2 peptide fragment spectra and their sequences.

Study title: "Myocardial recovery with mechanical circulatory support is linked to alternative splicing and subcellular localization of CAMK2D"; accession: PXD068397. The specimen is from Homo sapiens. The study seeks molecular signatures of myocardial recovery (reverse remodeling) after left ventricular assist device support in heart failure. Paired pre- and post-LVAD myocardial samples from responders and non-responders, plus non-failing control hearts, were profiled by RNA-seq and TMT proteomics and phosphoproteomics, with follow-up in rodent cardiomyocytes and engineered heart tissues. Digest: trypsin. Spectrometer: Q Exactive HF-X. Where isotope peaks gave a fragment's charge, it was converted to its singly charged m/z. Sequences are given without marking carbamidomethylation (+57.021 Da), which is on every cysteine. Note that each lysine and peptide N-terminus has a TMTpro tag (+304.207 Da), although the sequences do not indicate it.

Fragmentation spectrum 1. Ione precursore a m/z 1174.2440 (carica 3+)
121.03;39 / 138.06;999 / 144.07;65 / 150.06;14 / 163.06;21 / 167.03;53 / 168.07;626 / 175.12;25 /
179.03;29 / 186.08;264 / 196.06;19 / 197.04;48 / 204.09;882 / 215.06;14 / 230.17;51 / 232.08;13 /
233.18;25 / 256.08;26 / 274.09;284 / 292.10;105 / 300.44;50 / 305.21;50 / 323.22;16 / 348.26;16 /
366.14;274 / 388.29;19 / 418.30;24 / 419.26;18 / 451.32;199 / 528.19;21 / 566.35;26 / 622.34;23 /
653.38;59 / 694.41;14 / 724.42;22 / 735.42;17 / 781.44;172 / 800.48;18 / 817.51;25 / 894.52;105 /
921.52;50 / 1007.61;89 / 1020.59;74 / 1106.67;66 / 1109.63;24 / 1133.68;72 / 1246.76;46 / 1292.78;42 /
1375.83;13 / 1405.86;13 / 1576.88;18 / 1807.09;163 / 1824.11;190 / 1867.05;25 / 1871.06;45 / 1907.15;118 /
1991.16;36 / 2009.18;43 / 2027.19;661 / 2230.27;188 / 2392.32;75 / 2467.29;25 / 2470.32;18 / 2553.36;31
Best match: NLSVVILGASDK, glycosylated (about 1696 Da of glycan, composition uncertain), taking the precursor as the M+1 isotope peak, probability 90%
Explained peaks: {"138.06": "ox HexNAc fragment", "144.07": "ox HexNAc fragment", "168.07": "ox HexNAc-2H2O", "186.08": "ox HexNAc-H2O", "204.09": "ox HexNAc", "305.21": "whole tag", "366.14": "ox HexHexNAc", "419.26": "b1", "451.32": "y1", "528.19": "ox Hex2HexNAc", "566.35": "y2", "653.38": "y3", "724.42": "y4", "781.44": "y5", "800.48": "b5-17", "817.51": "b5", "894.52": "y6", "1007.61": "y7", "1106.67": "y8", "1292.78": "y10", "1405.86": "y11", "1824.11": "Y0", "2027.19": "Y1", "2230.27": "Y2", "2392.32": "Y3"}

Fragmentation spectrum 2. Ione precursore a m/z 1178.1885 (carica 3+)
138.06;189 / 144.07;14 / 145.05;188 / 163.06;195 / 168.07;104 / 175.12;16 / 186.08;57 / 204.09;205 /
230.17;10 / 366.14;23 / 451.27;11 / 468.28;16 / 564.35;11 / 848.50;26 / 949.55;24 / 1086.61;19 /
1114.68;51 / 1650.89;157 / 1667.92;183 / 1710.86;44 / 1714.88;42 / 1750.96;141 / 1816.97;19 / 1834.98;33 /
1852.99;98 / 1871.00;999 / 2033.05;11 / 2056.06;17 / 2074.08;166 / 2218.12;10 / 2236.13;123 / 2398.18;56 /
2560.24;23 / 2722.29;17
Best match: YN[Glycan:HexNAc2Hex9]HTGQVIIYR, probability 90%
Share of listed intensity explained: 69%
Protein match: Integrin alpha-1 (ITGA1, P56199)
Order not fixed by the main ion series: G5-V7, I9-Y10
Explained peaks: {"138.06": "ox HexNAc fragment", "144.07": "ox HexNAc fragment", "168.07": "ox HexNAc-2H2O", "175.12": "y1", "186.08": "ox HexNAc-H2O", "204.09": "ox HexNAc", "366.14": "ox HexHexNAc", "451.27": "y3", "468.28": "b1", "564.35": "y4", "848.50": "y7", "949.55": "y8", "1086.61": "y9", "1667.92": "Y0", "1871.00": "Y1", "2074.08": "Y2", "2236.13": "Y3", "2398.18": "Y4", "2560.24": "Y5"}